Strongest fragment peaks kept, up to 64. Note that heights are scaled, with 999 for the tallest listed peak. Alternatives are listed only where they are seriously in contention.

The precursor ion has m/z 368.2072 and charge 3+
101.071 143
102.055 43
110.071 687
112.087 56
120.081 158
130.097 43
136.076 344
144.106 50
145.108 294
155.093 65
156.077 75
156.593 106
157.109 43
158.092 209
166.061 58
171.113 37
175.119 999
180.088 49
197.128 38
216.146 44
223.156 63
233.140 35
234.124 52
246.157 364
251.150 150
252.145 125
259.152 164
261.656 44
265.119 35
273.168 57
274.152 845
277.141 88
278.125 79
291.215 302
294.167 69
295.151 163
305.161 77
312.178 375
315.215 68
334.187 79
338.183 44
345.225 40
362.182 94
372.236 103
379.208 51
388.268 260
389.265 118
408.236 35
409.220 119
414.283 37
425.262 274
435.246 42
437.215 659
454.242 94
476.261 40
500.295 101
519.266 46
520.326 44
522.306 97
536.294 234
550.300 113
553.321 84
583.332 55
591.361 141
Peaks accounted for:
m/z 101.071: immonium Q
m/z 102.055: immonium E
m/z 110.071: immonium H
m/z 112.087: immonium R-NH3
m/z 136.076: immonium Y
m/z 145.108: intact tag
m/z 156.593: y2(2+)
m/z 157.109: y1-H2O
m/z 158.092: y1-NH3
m/z 175.119: y1
m/z 223.156: internal LH-CO
m/z 246.157: a1
m/z 251.150: internal LH
m/z 274.152: b1
m/z 294.167: y2-H2O
m/z 295.151: y2-NH3
m/z 312.178: y2
m/z 379.208: internal QLH
m/z 408.236: y3-NH3
m/z 409.220: a2
m/z 425.262: y3
m/z 437.215: b2
m/z 522.306: a3
m/z 536.294: y4-NH3
m/z 550.300: b3
m/z 553.321: y4
Candidate sequences:
1. [+144.1021]-EYIQLHR, 98%
Chemical formula: C47[13C]3H79N14[15N]O13; Monoisotopic mass: 1101.6053 Da; Explained intensity: 68%; From protein: von Willebrand factor A domain-containing protein 8 (Vwa8, Q8CC88); Observed mass: 1101.600 Da; Order taken from the database: none

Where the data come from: Species sampled: Mus musculus. The sample: material: sperm; itraq mix: Cmtm4 knockout and wild type. Digested with trypsin. MS used: Q Exactive.